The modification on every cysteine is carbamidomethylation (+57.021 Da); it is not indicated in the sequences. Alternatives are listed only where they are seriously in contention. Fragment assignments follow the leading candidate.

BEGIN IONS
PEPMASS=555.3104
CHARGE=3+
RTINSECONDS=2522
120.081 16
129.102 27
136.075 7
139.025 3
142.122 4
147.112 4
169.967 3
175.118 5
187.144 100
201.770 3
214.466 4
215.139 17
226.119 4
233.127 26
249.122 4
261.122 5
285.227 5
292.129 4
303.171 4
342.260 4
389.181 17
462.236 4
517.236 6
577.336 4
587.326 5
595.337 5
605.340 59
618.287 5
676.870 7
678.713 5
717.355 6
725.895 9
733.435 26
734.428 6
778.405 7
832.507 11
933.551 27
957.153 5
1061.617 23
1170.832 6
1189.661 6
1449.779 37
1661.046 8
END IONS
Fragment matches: 175.12 (y1 +R), 605.34 (y5), 303.17 (y5^2+), 733.44 (y6 +K), 832.51 (y7 +V), 933.55 (y8 +T), 1061.62 (y9 +Q), 1189.66 (y10 +Q), 595.34 (y10^2+), 676.87 (y11^2+ +Y), 1449.78 (y12 +P), 215.14 (b2 +TI), 587.33 (y5-18), 187.14 (a2), 233.13 (int. PY-28), 261.12 (int. PY), 292.13 (int. YQ), 389.18 (int. PYQ), 517.24 (int. PYQQ), 618.29 (int. PYQQT), 717.36 (int. PYQQTV), 120.08 (F immonium), 136.08 (Y immonium)
Call: TIPYQQTVKPSFVR (confidence 99%)
PTMs: none | Theoretical neutral mass: 1662.9093 Da | Precursor error: +0.0 ppm | Intensity explained: 78%

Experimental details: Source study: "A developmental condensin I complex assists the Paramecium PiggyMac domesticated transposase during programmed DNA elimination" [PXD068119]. Origin (species): Paramecium tetraurelia. enzyme=trypsin. Tandem mass spectra were obtained on timsTOF Pro 2.